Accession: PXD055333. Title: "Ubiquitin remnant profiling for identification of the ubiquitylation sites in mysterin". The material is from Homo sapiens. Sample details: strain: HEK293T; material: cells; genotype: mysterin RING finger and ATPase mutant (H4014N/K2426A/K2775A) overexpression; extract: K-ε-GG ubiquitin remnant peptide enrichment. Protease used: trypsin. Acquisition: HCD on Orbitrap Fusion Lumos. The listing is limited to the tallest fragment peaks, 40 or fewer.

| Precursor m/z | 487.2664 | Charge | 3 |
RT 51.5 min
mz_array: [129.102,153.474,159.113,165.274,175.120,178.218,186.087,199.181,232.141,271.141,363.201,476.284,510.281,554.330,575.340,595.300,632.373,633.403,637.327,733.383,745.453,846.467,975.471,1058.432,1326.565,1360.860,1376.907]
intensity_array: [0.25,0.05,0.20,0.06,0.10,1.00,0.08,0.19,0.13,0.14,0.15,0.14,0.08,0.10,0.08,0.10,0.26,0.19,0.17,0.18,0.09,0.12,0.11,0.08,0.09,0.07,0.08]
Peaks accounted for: y1 at 175.120 | b2 at 186.087 | y3 at 363.201 | y4 at 476.284 | y5 at 575.340 | y6 at 632.373 | y7 at 745.453
Top hit: ANASEK[GG]LGVLTSR (99%)
Calculated mass: 1458.7791 Da
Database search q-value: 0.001
Protein: DDB1- and CUL4-associated factor 13 (DCAF13, Q9NV06)
Protein positions: 354-366
Protein's organism: Homo sapiens
Observed mass: 1458.777 Da